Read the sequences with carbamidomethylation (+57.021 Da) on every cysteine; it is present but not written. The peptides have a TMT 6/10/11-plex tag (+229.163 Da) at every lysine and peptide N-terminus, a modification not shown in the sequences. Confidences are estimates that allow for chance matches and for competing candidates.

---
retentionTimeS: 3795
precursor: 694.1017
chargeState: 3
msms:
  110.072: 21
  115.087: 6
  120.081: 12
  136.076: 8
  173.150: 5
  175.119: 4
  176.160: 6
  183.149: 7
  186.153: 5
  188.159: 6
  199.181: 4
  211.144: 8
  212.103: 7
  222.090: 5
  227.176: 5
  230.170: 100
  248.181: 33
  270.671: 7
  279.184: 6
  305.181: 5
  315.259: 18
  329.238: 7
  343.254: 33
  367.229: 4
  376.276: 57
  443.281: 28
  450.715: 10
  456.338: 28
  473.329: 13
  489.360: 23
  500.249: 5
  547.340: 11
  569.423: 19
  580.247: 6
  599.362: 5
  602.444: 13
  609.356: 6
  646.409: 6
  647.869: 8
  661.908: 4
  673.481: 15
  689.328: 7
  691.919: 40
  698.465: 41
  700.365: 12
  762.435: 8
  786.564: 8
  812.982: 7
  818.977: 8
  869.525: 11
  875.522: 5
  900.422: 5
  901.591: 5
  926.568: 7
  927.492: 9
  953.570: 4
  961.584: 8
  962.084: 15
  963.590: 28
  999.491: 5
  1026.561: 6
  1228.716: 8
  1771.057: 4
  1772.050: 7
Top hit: LILEPNNRDIALLK
Conf.: firm, 99%
Modifications: only the fixed ones | Calculated mass: 2079.2822 Da | Mass error: +0.5 ppm | Explained intensity: 51% | Cleavages seen: 10 of 13 | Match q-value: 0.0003 | Measured neutral mass: 2079.283 Da | Order not fixed by the main ion series: P5-R8
Assigned peaks: y1 376.276 | y2 489.360 | y3 602.444 | y4 673.481 | y5 786.564 | y6 901.591 | y10++ 691.919 | y12++ 812.982 | y13++ 869.525 | b1 343.254 | b2 456.338 | b3 569.423 | b4 698.465 | b9++ 647.869 | a1 315.259 | cleaved tag 230.170

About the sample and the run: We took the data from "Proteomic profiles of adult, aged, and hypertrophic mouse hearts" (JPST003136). The sample comes from Mus musculus. Sample conditions: strain: C57BL/6J; material: heart left ventricle. The proteins had been digested by trypsin. Acquisition: HCD on Q Exactive.